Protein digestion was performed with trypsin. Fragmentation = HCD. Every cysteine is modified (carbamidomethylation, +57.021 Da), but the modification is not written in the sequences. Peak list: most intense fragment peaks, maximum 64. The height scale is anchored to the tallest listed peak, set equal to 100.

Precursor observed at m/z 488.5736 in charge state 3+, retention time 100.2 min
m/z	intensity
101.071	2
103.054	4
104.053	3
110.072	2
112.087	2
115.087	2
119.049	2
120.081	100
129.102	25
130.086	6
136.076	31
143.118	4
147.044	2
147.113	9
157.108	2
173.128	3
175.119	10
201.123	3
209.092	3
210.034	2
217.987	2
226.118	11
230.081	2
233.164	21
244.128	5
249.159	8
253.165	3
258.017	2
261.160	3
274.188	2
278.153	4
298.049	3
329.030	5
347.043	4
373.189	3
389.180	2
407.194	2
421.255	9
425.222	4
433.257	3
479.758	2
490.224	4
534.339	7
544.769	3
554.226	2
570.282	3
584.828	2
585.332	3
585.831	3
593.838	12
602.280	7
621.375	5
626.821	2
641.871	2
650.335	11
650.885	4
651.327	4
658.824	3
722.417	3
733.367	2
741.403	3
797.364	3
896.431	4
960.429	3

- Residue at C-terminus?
  That is lysine (K).

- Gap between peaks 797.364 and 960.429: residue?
  Peak-to-peak difference 163.065; matches tyrosine (Y), residue mass 163.063.

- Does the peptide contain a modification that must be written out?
  Yes, this peptide carries oxidation on M6.

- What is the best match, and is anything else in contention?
  FLDKYM[Oxidation]PQFMK - 99%

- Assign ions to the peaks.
  immonium Q 101.071; immonium M 104.053; immonium F 120.081; y1-H2O 129.102; y1-NH3 130.086; immonium Y 136.076; y1 147.113; internal-PQ 226.118; a2 233.164; b4-NH3 2+ 244.128; b2 261.160; y2 278.153; internal-PQF 373.189; internal-DKY 407.194; y3 425.222; y8 2+ 544.769; internal-DKYM[Oxidation] 554.226; y9-CH4SO 2+ 570.282; y9 2+ 602.280; y10-CH4SO 2+ 626.821; y5 650.335; y10 2+ 658.824; y6-CH4SO 733.367; y6 797.364; y7-CH4SO 896.431; y7 960.429